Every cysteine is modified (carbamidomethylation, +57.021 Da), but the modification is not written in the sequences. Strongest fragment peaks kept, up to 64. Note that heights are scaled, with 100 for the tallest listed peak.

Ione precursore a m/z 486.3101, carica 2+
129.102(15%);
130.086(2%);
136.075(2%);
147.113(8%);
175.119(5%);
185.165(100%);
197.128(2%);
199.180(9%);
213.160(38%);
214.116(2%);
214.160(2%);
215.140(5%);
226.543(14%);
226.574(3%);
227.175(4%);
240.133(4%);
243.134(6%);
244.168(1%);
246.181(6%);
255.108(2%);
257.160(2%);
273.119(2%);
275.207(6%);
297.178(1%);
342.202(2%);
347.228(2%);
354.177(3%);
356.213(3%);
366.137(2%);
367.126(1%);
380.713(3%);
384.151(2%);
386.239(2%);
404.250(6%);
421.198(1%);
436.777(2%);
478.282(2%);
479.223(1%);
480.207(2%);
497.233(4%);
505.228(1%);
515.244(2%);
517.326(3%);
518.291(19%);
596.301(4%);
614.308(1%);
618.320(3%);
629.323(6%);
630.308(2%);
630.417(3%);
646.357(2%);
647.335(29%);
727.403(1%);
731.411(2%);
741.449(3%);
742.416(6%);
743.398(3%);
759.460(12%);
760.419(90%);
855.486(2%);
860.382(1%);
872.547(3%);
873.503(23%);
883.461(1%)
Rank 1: VIEILEKK
ID confidence: very high, 99%
Lower-ranked matches: none close
PTMs: none | Mass error: -0.7 ppm | Bond coverage: 6 of 7 | Protein match: Nucleotide sugar dehydrogenase (Ferpe_0090, H9U9Q9) | Stretches of unproven order: none
Identified fragments:
129.102(15%) y(1)-H2O;
130.086(2%) y(1)-NH3;
136.075(2%) unassigned;
147.113(8%) y(1);
175.119(5%) unassigned;
185.165(100%) a(2);
197.128(2%) unassigned;
199.180(9%) unassigned;
213.160(38%) b(2);
214.116(2%) unassigned;
214.160(2%) unassigned;
215.140(5%) unassigned;
226.543(14%) unassigned;
226.574(3%) unassigned;
227.175(4%) unassigned;
240.133(4%) unassigned;
243.134(6%) unassigned;
244.168(1%) unassigned;
246.181(6%) unassigned;
255.108(2%) unassigned;
257.160(2%) unassigned;
273.119(2%) unassigned;
275.207(6%) y(2);
297.178(1%) unassigned;
342.202(2%) b(3);
347.228(2%) unassigned;
354.177(3%) unassigned;
356.213(3%) unassigned;
366.137(2%) unassigned;
367.126(1%) unassigned;
380.713(3%) unassigned;
384.151(2%) unassigned;
386.239(2%) y(3)-H2O;
404.250(6%) y(3);
421.198(1%) unassigned;
436.777(2%) y(7)++;
478.282(2%) unassigned;
479.223(1%) unassigned;
480.207(2%) unassigned;
497.233(4%) unassigned;
505.228(1%) unassigned;
515.244(2%) unassigned;
517.326(3%) unassigned;
518.291(19%) unassigned;
596.301(4%) unassigned;
614.308(1%) unassigned;
618.320(3%) unassigned;
629.323(6%) unassigned;
630.308(2%) unassigned;
630.417(3%) y(5);
646.357(2%) unassigned;
647.335(29%) unassigned;
727.403(1%) unassigned;
731.411(2%) unassigned;
741.449(3%) y(6)-H2O;
742.416(6%) unassigned;
743.398(3%) unassigned;
759.460(12%) y(6);
760.419(90%) unassigned;
855.486(2%) unassigned;
860.382(1%) unassigned;
872.547(3%) y(7);
873.503(23%) unassigned;
883.461(1%) unassigned
Further peaks fit a co-eluting peptide: VLLENGTVK, 2+, precursor 486.79. Ions: y(2) 246.181; y(3) 347.228; y(5) 518.291; y(6) 647.335; y(7) 760.419; y(8) 873.503

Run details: The sample originates from Fervidobacterium pennivorans DSM 9078. The sample: strain: DSM 9078; genome: CP003260. Digestion was done with trypsin. Recorded on Orbitrap Exploris 480.